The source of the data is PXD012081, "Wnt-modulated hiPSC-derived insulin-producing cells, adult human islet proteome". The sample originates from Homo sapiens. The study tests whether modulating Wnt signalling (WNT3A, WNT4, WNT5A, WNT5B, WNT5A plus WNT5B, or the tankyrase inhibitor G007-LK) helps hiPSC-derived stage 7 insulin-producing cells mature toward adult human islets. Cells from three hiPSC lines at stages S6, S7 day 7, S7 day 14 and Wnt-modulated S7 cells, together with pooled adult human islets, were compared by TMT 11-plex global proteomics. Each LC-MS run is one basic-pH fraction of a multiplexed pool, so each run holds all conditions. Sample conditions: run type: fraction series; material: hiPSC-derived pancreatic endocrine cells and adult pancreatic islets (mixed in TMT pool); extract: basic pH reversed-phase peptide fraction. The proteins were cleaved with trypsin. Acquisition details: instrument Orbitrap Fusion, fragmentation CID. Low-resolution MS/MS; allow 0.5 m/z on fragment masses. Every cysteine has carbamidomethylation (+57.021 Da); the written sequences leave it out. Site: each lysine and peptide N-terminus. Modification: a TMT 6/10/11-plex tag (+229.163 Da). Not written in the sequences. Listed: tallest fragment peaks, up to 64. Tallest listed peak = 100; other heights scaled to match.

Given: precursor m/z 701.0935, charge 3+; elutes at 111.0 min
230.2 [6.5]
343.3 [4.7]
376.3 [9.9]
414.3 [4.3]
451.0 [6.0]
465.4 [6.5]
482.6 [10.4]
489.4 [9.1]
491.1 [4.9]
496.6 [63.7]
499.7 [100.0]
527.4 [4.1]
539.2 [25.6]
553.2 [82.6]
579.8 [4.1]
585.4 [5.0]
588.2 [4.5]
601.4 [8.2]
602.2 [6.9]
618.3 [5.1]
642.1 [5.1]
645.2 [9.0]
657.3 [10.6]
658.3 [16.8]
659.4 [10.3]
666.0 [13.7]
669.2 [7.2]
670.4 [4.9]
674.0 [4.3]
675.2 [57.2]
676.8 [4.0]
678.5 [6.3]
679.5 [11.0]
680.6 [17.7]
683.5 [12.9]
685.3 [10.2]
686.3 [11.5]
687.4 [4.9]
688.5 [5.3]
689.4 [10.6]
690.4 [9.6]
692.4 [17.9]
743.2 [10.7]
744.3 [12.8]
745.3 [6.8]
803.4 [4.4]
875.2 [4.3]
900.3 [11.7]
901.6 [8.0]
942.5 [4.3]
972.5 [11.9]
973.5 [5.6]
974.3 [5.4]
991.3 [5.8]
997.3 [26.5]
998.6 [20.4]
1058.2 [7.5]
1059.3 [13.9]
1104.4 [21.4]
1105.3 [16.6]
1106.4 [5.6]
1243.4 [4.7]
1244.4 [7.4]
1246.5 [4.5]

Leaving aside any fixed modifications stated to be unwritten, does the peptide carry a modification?
No reportable modification.

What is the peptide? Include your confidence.
EKFQIPPNAELK
P(correct): 0.99

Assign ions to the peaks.
489.4 is y2 | 496.6 is b4²⁺ | 499.7 is y7²⁺ | 553.2 is b5²⁺ | 601.4 is b6²⁺ | 618.3 is y3 | 689.4 is y4 | 803.4 is y5 | 900.3 is y6 | 991.3 is b4 | 997.3 is y7 | 1104.4 is b5 | 1105.3 is b5 13C

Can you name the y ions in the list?
y2, y3, y4, y5, y6 and y7.

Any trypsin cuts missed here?
1 skipped, after K2.

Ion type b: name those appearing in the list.
b4, b5 and b6.